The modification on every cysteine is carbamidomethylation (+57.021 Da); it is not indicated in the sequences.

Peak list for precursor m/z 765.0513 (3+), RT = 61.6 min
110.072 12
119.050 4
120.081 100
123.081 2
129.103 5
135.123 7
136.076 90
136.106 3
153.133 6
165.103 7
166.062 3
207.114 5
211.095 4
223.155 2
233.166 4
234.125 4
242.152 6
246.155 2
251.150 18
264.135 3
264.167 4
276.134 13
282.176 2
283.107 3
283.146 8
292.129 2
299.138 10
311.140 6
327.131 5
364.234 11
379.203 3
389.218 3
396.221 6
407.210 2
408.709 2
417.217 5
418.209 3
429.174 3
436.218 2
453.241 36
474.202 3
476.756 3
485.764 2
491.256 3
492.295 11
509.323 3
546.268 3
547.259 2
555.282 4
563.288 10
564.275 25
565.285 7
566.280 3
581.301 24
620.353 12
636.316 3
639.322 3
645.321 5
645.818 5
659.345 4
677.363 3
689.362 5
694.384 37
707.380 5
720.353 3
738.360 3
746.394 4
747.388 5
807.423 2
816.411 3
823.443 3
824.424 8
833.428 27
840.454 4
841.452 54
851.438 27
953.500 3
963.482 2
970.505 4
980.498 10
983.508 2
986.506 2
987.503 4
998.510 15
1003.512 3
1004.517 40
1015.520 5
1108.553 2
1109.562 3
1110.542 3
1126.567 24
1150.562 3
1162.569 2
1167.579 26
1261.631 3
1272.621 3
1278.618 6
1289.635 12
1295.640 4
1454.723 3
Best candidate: LHLQQSGSFQYYFLQGNEK(+6.02) (prob. 0.99)
PTMs: a heavy SILAC label on K19 | Theoretical neutral mass: 2292.1271 Da | Mass error: +2.2 ppm | Matched intensity: 83% | Bond coverage: 16 of 18 | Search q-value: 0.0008 | Protein match: Glycogen debranching enzyme (Agl, F8VPN4) | Taxon: Mus musculus
Fragment matches:
* 153.133 = y1 +K(+6.02)
* 282.176 = y2 +E
* 396.221 = y3 +N
* 453.241 = y4 +G
* 581.301 = y5 +Q
* 694.384 = y6 +L
* 841.452 = y7 +F
* 1004.517 = y8 +Y
* 1167.579 = y9 +Y
* 1295.640 = y10 +Q
* 251.150 = b2 +LH
* 364.234 = b3 +L
* 492.295 = b4 +Q
* 620.353 = b5 +Q
* 707.380 = b6 +S
* 851.438 = b8 +GS
* 998.510 = b9 +F
* 1126.567 = b10 +Q
* 1289.635 = b11 +Y
* 645.321 = b11 2+
* 135.123 = y1-H2O
* 136.106 = y1-NH3
* 264.167 = y2-H2O
* 436.218 = y4-NH3
* 563.288 = y5-H2O
* 564.275 = y5-NH3
* 677.363 = y6-NH3
* 823.443 = y7-H2O
* 824.424 = y7-NH3
* 986.506 = y8-H2O
* 1150.562 = y9-NH3
* 1278.618 = y10-NH3
* 639.322 = y10-H2O 2+
* 746.394 = b7-H2O
* 747.388 = b7-NH3
* 833.428 = b8-H2O
* 417.217 = b8-H2O 2+
* 980.498 = b9-H2O
* 1108.553 = b10-H2O
* 636.316 = b11-H2O 2+
* 223.155 = a2
* 1261.631 = a11
* 242.152 = LQ internal
* 264.135 = QY-CO internal
* 276.134 = FQ internal
* 283.146 = YF-CO internal
* 292.129 = QY internal
* 311.140 = YF internal
* 389.218 = FLQ internal
* 429.174 = QGNE internal
* 474.202 = YYF internal
* 110.072 = H immonium
* 120.081 = F immonium
* 136.076 = Y immonium
* 645.818 = b11 2+ isotope
* 1109.562 = b10-H2O isotope

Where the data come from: Organism(s): Mus musculus. The sample: material: liver; genotype: Acsf3 knockdown (sh-Acsf3); time: 21 hour; extract: anti-malonyl-lysine antibody enrichment; spike-in: heavy SILAC liver reference mix. Proteolysis was carried out with trypsin. Instrument used: Orbitrap Exploris 480. Fragmentation used: HCD.